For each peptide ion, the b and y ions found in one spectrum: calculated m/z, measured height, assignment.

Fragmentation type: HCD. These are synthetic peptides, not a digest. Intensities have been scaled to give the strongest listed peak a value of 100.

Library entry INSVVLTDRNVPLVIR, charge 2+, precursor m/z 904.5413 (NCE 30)
175.119	41 y1
228.134	7 b2
288.203	6 y2
315.166	12 b3
387.271	3 y3
414.235	6 b4
483.814	100 y8++
513.303	5 b5
541.327	3 y9++
556.807	2 b10++
591.851	2 y10++
597.408	13 y5
606.341	4 b11++
626.387	2 b6
648.393	3 y11++
654.867	2 b12++
696.477	4 y6
697.928	2 y12++
711.409	4 b13++
727.435	1 b7
747.462	2 y13++
760.943	2 b14++
790.978	4 y14++
810.520	6 y7
842.462	4 b8
847.999	4 y15++
966.621	7 y8
998.563	3 b9
1112.606	3 b10
1211.674	10 b11
1394.848	2 y12
1421.811	3 b13
1520.880	5 b14
1633.964	11 b15

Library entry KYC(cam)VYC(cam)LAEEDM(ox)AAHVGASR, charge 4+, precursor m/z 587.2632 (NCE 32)
175.119	15 y1
262.151	10 y2
313.672	14 y6++
333.188	9 y3
344.163	3 y10+++
349.191	6 y7++
357.668	17 b5++
384.709	11 y8++
390.210	97 y4
437.683	23 b6++
452.196	5 b3
458.227	37 y9++
489.278	60 y5
515.740	47 y10++
551.265	61 b4
580.262	61 y11++
626.337	71 y6
644.783	84 y12++
680.302	100 y13++
697.374	47 y7
714.328	83 b5
736.844	24 y14++
768.411	39 y8
874.359	80 b6
915.447	6 y9
987.443	34 b7
1030.474	6 y10
1058.480	10 b8

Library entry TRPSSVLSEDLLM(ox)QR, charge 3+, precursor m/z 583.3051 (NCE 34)
175.119	14 y1
258.156	9 b2
282.152	4 y4++
303.178	16 y2
314.674	2 b6++
338.694	1 y5++
371.216	4 b7++
414.732	7 b8++
442.241	1 b4
450.213	40 y3
529.273	29 b5
536.767	3 b10++
563.297	46 y4
593.309	1 b11++
610.321	4 y10++
628.341	100 b6
676.381	22 y5
741.425	50 b7
791.408	35 y6
828.457	13 b8
920.451	12 y7
957.500	5 b9
1007.483	26 y8
1072.527	41 b10
1120.567	2 y9
1185.611	6 b11

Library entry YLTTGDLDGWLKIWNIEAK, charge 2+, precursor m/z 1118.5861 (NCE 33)
147.113	29 y1
218.150	44 y2
277.155	95 b2
347.193	44 y3
378.202	40 b3
574.320	35 y5
679.385	25 y11++
760.399	100 y6
873.483	80 y7
879.465	34 y15++
929.989	62 y16++
980.512	79 y17++
1001.578	80 y8
1114.662	65 y9
1300.741	34 y10
1357.763	93 y11
1472.790	53 y12

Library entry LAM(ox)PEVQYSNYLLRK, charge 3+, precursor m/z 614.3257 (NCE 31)
147.113	2 y1
185.128	25 b2
265.195	1 y4++
303.214	5 y2
332.164	19 b3
346.726	2 y5++
403.748	2 y6++
416.298	9 y3
447.264	3 y7++
528.795	4 y8++
529.382	11 y4
558.259	3 b5
592.825	5 y9++
642.359	14 y10++
657.328	2 b6
692.445	9 y5
706.880	8 y11++
755.407	100 y12++
785.386	4 b7
806.488	12 y6
828.924	10 y13++
864.443	4 y14++
893.520	23 y7
1056.584	24 y8
1184.642	15 y9
1283.711	9 y10
1412.753	2 y11
1509.806	2 y12

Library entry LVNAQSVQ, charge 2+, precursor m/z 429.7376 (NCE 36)
147.076	100 y1
213.160	16 b2
246.145	3 y2
327.203	18 b3
398.240	10 b4
613.330	2 b6

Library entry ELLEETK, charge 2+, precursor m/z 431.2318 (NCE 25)
147.113	21 y1
243.134	24 b2
248.160	28 y2
310.169	50 y5++
366.711	6 y6++
377.203	36 y3
506.246	100 y4
619.330	88 y5